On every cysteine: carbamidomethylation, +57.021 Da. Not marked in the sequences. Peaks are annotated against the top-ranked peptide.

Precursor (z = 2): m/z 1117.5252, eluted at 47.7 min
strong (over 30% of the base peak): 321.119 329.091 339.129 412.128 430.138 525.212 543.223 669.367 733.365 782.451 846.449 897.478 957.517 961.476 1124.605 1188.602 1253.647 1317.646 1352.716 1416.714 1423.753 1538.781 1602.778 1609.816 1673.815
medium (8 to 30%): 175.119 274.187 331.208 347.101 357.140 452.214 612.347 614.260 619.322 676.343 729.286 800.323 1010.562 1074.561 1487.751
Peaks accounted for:
| m/z | ion |
|---|---|
| 175.119 | y1 +R |
| 274.187 | y2 +V |
| 619.322 | y5 +PTM[Oxidation] |
| 676.343 | y6 +G |
| 733.365 | y7 +G |
| 846.449 | y8 +I |
| 961.476 | y9 +D |
| 1074.561 | y10 +I |
| 1188.602 | y11 +N |
| 1317.646 | y12 +E |
| 1416.714 | y13 +V |
| 1487.751 | y14 +A |
| 1602.778 | y15 +D |
| 1673.815 | y16 +A |
| 347.101 | b3 +EGC |
| 612.347 | y6-CH4SO |
| 669.367 | y7-CH4SO |
| 782.451 | y8-CH4SO |
| 897.478 | y9-CH4SO |
| 1010.562 | y10-CH4SO |
| 1124.605 | y11-CH4SO |
| 1253.647 | y12-CH4SO |
| 1352.716 | y13-CH4SO |
| 1423.753 | y14-CH4SO |
| 1538.781 | y15-CH4SO |
| 1609.816 | y16-CH4SO |
| 329.091 | b3-H2O |
| 430.138 | b4-H2O |
| 543.223 | b5-H2O |
| 614.260 | b6-H2O |
| 729.286 | b7-H2O |
| 800.323 | b8-H2O |
Sequence: EGCTLADAVENIDIGGPTM[Oxidation]VR
Match confidence: very strong, 99%
Formula: C91H152N26O35S2 | Mass error: +0.2 ppm | Matched intensity: 84% | Bond coverage: 15 of 20 | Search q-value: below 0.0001 | Protein match: Bifunctional purine biosynthesis protein PurH (purH, B6ENA8) | Residues: 115-135 | Organism: Aliivibrio salmonicida | Order not fixed by the main ion series: E1-C3, T4-L5, P17-M19

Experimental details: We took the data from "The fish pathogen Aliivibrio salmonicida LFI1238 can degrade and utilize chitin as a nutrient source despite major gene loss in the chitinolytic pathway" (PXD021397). The sample is from Aliivibrio salmonicida LFI1238. The peptides come from proteins digested with trypsin. Instrument: Q Exactive (fragmentation by HCD).